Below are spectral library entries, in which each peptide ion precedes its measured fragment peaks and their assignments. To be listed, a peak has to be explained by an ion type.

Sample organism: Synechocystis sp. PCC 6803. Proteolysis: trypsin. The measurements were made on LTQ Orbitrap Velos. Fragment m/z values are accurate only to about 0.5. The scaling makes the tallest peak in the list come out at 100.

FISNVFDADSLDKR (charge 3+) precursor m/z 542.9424
233.22 8 a2
261.29 4 b2
525.24 10 y9-H2O++ or y9-NH3++
531.45 2 y4
533.89 14 y9++
640.42 3 y11++
684.10 100 y12++
740.31 4 y13++
Estimated confidence: 0.99

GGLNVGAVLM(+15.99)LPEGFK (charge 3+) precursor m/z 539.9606
289.43 11 y5++
345.97 11 y6++
391.50 8 b9++
419.55 31 y7++
441.40 32 b5
465.04 42 b10++
475.95 72 y8++
521.24 68 b11++
525.43 49 y9++
569.37 15 b7
577.34 71 y5
578.34 14 y5 isotope
589.47 100 y11++
639.01 28 y12++
650.39 8 b8-H2O
651.35 13 b8-NH3
668.37 23 b8
669.33 7 b8 isotope
690.41 43 y6
691.48 14 y6 isotope
696.10 33 y13++
736.34 7 b15++
752.63 2 y14++
781.50 8 b9
837.47 29 y7
838.56 15 y7 isotope
928.53 25 b10
929.48 11 b10 isotope
950.57 6 y8
951.56 3 y8 isotope
1031.62 3 y9-H2O
1041.62 4 b11
Estimated confidence: 0.99

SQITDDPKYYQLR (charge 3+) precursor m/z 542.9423
216.14 11 b2
484.49 78 y7++
599.58 4 y9++
642.34 3 b6-H2O
643.37 5 b6-NH3
650.07 37 y10++
660.33 12 b6
661.33 4 b6 isotope
706.59 100 y11++
739.50 4 b7-H2O
740.49 2 b7-H2O isotope
742.33 4 y5
743.41 1 y5 isotope
Estimated confidence: 0.99

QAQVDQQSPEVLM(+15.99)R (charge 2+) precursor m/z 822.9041
410.35 7 b4-NH3
427.34 2 b4
435.34 17 y3
436.32 5 y3 isotope
524.24 7 b5-H2O
525.12 9 b5-NH3
526.19 2 b5-NH3 isotope
534.33 7 y4
535.39 2 y4 isotope
542.17 5 b5
543.28 2 b5 isotope
653.33 5 b6-NH3
654.30 3 b6-NH3 isotope
663.26 2 y5
670.40 4 b6
723.55 13 y12++
760.41 47 y6
761.41 15 y6 isotope
781.36 10 b7-NH3
814.12 100 precursor-H2O++
847.49 31 y7
848.49 13 y7 isotope
867.42 2 b8-H2O
868.43 19 b8-NH3
869.40 10 b8-NH3 isotope
885.45 7 b8
958.44 2 y8-NH3
975.48 9 y8
976.59 6 y8 isotope
1103.49 13 y9
1104.57 7 y9 isotope
1111.45 3 b10
1192.51 2 b11-H2O
1193.54 5 b11-NH3
1210.55 7 b11
1211.63 6 b11 isotope
1218.56 13 y10
1219.56 12 y10 isotope
1317.67 3 y11
1318.75 3 y11 isotope
1323.72 2 b12
1470.62 3 b13
Estimated confidence: 0.99